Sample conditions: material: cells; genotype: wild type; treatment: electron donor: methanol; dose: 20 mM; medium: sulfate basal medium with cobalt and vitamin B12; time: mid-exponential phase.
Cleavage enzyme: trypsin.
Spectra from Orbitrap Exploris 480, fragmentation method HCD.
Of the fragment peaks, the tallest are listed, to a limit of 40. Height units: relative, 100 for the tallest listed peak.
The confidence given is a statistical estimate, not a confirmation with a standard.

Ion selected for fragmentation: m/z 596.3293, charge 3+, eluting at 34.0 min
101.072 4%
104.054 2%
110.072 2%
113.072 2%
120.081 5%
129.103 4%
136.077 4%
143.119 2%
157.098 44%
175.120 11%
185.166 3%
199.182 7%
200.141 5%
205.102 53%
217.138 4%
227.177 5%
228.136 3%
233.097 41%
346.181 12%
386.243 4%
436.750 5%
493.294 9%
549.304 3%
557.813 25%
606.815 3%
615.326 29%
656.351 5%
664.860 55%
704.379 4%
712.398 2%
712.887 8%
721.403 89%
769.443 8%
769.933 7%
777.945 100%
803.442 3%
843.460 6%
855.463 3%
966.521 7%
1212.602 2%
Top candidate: TMILVDELGHYALRR
Match confidence: 99%
Chemical formula: C79H131N23O22S | Monoisotopic mass: 1785.9560 Da | Backbone bonds with an ion: 9 of 14 | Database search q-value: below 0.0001 | From protein: ImmA/IrrE family metallo-endopeptidase (C3Y92_06735, A0A4P6HIQ0) | Location: 53-67 | Stretches of unproven order: G9-R14
Fragment matches: 104.054 (imm M); 110.072 (imm H); 136.077 (imm Y); 175.120 (y1); 199.182 (internal IL-CO); 205.102 (a2); 227.177 (internal IL); 233.097 (b2); 346.181 (b3); 436.750 (y7^2+); 493.294 (y8^2+); 549.304 (y9-NH3^2+); 557.813 (y9^2+); 606.815 (y10-NH3^2+); 615.326 (y10^2+); 656.351 (y11-NH3^2+); 664.860 (y11^2+); 712.398 (y12-H2O^2+); 712.887 (y12-NH3^2+); 721.403 (y12^2+); 777.945 (y13^2+); 843.460 (y14^2+); 855.463 (y7-NH3)